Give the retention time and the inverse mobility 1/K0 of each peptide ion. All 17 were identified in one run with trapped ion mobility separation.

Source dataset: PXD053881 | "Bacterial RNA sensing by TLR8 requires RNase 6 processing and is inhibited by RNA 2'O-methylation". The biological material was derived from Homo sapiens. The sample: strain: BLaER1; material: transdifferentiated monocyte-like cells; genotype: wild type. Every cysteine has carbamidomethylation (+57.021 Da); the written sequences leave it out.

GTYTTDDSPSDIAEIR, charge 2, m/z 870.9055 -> 1/K0 1.057, RT 47.6 min
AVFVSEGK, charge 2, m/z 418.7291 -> 1/K0 0.774, RT 14.1 min
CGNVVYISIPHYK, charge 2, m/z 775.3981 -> 1/K0 1.059, RT 54.6 min
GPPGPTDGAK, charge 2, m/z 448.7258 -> 1/K0 0.759, RT 8.3 min
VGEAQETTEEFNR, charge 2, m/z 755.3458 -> 1/K0 0.987, RT 22.8 min
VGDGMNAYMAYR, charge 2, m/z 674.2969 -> 1/K0 0.959, RT 45.4 min
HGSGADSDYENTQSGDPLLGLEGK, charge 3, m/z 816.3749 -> 1/K0 0.910, RT 54.2 min
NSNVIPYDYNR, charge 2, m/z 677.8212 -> 1/K0 0.945, RT 37.4 min
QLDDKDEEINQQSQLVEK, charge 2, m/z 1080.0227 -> 1/K0 1.187, RT 32.2 min
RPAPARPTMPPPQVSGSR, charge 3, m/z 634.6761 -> 1/K0 0.864, RT 17.5 min
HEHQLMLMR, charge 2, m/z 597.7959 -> 1/K0 0.934, RT 15.8 min
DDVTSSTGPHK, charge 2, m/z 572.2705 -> 1/K0 0.849, RT 5.7 min
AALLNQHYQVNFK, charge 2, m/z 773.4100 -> 1/K0 1.056, RT 47.3 min
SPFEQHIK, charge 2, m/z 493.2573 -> 1/K0 0.838, RT 11.8 min
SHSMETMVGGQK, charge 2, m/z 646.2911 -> 1/K0 0.917, RT 10.2 min
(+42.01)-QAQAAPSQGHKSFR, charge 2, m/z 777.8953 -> 1/K0 1.070, RT 52.3 min
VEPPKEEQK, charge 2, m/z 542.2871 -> 1/K0 0.881, RT 5.9 min